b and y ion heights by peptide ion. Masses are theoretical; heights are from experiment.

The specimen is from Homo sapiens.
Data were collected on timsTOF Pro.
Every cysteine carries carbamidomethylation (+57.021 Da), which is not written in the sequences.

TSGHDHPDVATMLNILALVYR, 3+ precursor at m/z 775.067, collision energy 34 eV
    [338.182:33] <y2>
    [424.170:73] <b8^2>
    [437.251:29] <y3>
    [473.704:44] <b9^2>
    [537.837:57] <y9^2>
    [550.335:23] <y4>
    [559.747:100] <b11^2>
    [621.372:48] <y5>
    [625.267:78] <b12^2>
    [635.253:26] <b6>
    [681.809:46] <b13^2>
    [734.456:63] <y6>
    [738.830:52] <b14^2>
    [795.372:49] <b15^2>
    [847.333:26] <b8>
    [847.540:46] <y7>
    [851.914:88] <b16^2>
    [961.583:11] <y8>
    [1075.041:23] <b20^2>
    [1118.486:12] <b11>
    [1306.755:11] <y11>

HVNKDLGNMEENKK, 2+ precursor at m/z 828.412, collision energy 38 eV
    [237.135:100] <b2>
    [389.251:93] <y3>
    [479.272:57] <b4>
    [518.293:57] <y4>
    [594.299:21] <b5>
    [647.336:57] <y5>
    [707.383:41] <b6>
    [764.405:67] <b7>
    [778.376:16] <y6>
    [949.441:16] <y8>
    [1062.525:87] <y9>
    [1138.531:21] <b10>
    [1305.647:74] <y11>
    [1381.616:56] <b12>
    [1419.690:67] <y12>

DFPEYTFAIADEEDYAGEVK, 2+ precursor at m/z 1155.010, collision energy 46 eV
    [246.181:100] <y2>
    [360.155:47] <b3>
    [432.245:60] <y4>
    [489.198:59] <b4>
    [503.282:62] <y5>
    [652.261:48] <b5>
    [666.346:23] <y6>
    [753.309:50] <b6>
    [781.373:38] <y7>
    [900.377:27] <b7>
    [910.415:38] <y8>
    [971.415:88] <b8>
    [1039.458:29] <y9>
    [1084.499:71] <b9>
    [1154.485:65] <y10>
    [1155.536:24] <b10>
    [1225.522:93] <y11>
    [1270.563:48] <b11>
    [1338.606:12] <y12>
    [1409.643:34] <y13>
    [1528.648:63] <b13>
    [1556.712:38] <y14>

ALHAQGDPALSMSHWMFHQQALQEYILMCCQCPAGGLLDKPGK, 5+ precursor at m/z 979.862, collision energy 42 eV
    [301.187:100] <y3>
    [322.187:84] <b3>
    [393.224:72] <b4>
    [429.282:48] <y4>
    [442.764:16] <y9^2>
    [521.283:25] <b5>
    [526.809:66] <y11^2>
    [544.309:25] <y5>
    [606.824:59] <y12^2>
    [657.393:25] <y6>
    [693.331:54] <b7>
    [750.869:47] <y14^2>
    [790.384:77] <b8>
    [827.499:27] <y8>
    [861.421:24] <b9>
    [867.398:27] <b16^2>
    [884.520:12] <y9>
    [896.404:29] <y16^2>
    [952.946:13] <y17^2>
    [955.557:37] <y10>
    [974.505:12] <b10>
    [1009.462:30] <b18^2>
    [1009.488:59] <y18^2>
    [1052.610:72] <y11>
    [1061.537:14] <b11>
    [1073.491:34] <b19^2>
    [1137.520:24] <b20^2>
    [1155.541:13] <y20^2>
    [1192.578:35] <b12>
    [1212.641:48] <y12>
    [1219.570:29] <y21^2>
    [1276.112:34] <y22^2>
    [1279.610:12] <b13>
    [1293.610:67] <b23^2>
    [1416.669:34] <b14>

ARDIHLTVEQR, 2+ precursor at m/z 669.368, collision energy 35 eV
    [303.178:12] <y2>
    [343.172:56] <b3>
    [456.257:56] <b4>
    [531.289:48] <y4>
    [593.315:14] <b5>
    [632.336:100] <y5>
    [706.399:55] <b6>
    [745.420:74] <y6>
    [807.447:24] <b7>
    [882.479:68] <y7>
    [906.516:46] <b8>
    [995.563:75] <y8>
    [1035.558:12] <b9>
    [1110.590:43] <y9>
    [1163.617:32] <b10>

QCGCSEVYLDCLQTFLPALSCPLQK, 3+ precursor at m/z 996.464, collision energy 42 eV
    [485.308:74] <y4>
    [506.149:45] <b4>
    [507.276:100] <y9^2>
    [563.818:35] <y10^2>
    [593.181:21] <b5>
    [645.339:12] <y5>
    [722.223:69] <b6>
    [732.371:44] <y6>
    [751.905:57] <y13^2>
    [821.292:11] <b7>
    [888.463:10] <y15^2>
    [916.492:37] <y8>
    [984.355:52] <b8>
    [1002.518:10] <y17^2>
    [1013.545:73] <y9>
    [1084.050:52] <y18^2>
    [1097.439:12] <b9>
    [1126.629:55] <y10>
    [1212.466:42] <b10>
    [1241.621:12] <y21^2>
    [1273.697:22] <y11>
    [1372.497:10] <b11>
    [1613.639:24] <b13>

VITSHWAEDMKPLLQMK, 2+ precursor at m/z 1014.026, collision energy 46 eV
    [278.153:100] <y2>
    [538.298:56] <b5>
    [729.433:29] <y6>
    [795.415:36] <b7>
    [988.568:36] <y8>
    [1039.484:37] <b9>
    [1232.638:31] <y10>
    [1303.675:33] <y11>

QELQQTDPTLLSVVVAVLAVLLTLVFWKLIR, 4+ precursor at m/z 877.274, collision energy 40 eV
    [371.193:61] <b3>
    [401.287:34] <y3>
    [529.382:45] <y4>
    [627.310:30] <b5>
    [715.461:98] <y5>
    [728.357:39] <b6>
    [843.047:96] <y14^2>
    [843.384:100] <b7>
    [862.530:12] <y6>
    [892.582:55] <y15^2>
    [928.100:59] <y16^2>
    [961.598:12] <y7>
    [977.634:27] <y17^2>
    [1027.169:83] <y18^2>
    [1041.485:42] <b9>
    [1120.219:80] <y20^2>
    [1154.569:16] <b10>
    [1175.730:12] <y9>
    [1176.761:64] <y21^2>

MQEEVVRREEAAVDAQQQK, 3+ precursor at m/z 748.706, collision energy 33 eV
    [389.149:30] <b3>
    [403.230:100] <y3>
    [518.192:13] <b4>
    [602.326:89] <y5>
    [643.812:94] <b10^2>
    [679.330:62] <b11^2>
    [764.383:68] <b13^2>
    [764.895:57] <y13^2>
    [816.421:14] <y7>
    [821.896:94] <b14^2>
    [857.415:42] <b15^2>
    [921.444:71] <b16^2>
    [985.473:42] <b17^2>
    [993.006:14] <y17^2>
    [1028.531:45] <b8>
    [1049.503:29] <b18^2>
    [1527.758:14] <b13>

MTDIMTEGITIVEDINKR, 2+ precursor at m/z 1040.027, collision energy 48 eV
    [233.095:100] <b2>
    [348.122:70] <b3>
    [417.257:14] <y3>
    [461.206:32] <b4>
    [530.341:34] <y4>
    [592.247:75] <b5>
    [645.368:37] <y5>
    [693.295:47] <b6>
    [774.410:70] <y6>
    [873.479:13] <y7>
    [992.443:45] <b9>
    [1087.611:43] <y9>
    [1257.716:13] <y11>
    [1386.759:13] <y12>

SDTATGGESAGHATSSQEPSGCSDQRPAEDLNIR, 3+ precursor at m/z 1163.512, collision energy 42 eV
    [375.151:88] <b4>
    [515.330:17] <y4>
    [606.328:81] <y10^2>
    [907.926:98] <y16^2>
    [1139.443:42] <b24^2>
    [1142.471:100] <b13>
    [1385.626:19] <y26^2>
    [1487.603:46] <b30^2>

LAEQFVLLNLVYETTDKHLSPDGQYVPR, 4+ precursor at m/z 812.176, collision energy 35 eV
    [272.172:23] <y2>
    [314.171:59] <b3>
    [371.240:23] <y3>
    [442.230:37] <b4>
    [466.235:89] <y8^2>
    [509.751:34] <y9^2>
    [534.303:14] <y4>
    [566.293:4] <y10^2>
    [589.298:28] <b5>
    [634.823:21] <y11^2>
    [662.362:4] <y5>
    [688.366:54] <b6>
    [698.870:19] <y12^2>
    [719.383:41] <y6>
    [756.384:21] <y13^2>
    [801.451:45] <b7>
    [806.908:21] <y14^2>
    [834.410:17] <y7>
    [857.431:27] <y15^2>
    [914.535:14] <b8>
    [921.953:30] <y16^2>
    [931.463:24] <y8>
    [1003.484:100] <y17^2>
    [1018.495:8] <y9>
    [1028.578:20] <b9>
    [1053.019:61] <y18^2>
    [1058.060:4] <b18^2>
    [1109.561:20] <y19^2>
    [1114.602:5] <b19^2>
    [1131.579:25] <y10>
    [1141.662:20] <b10>
    [1158.118:10] <b20^2>
    [1166.582:41] <y20^2>
    [1223.124:23] <y21^2>
    [1268.638:11] <y11>
    [1279.666:41] <y22^2>
    [1292.668:8] <b23^2>
    [1329.200:11] <y23^2>
    [1396.733:4] <y12>
    [1402.734:24] <y24^2>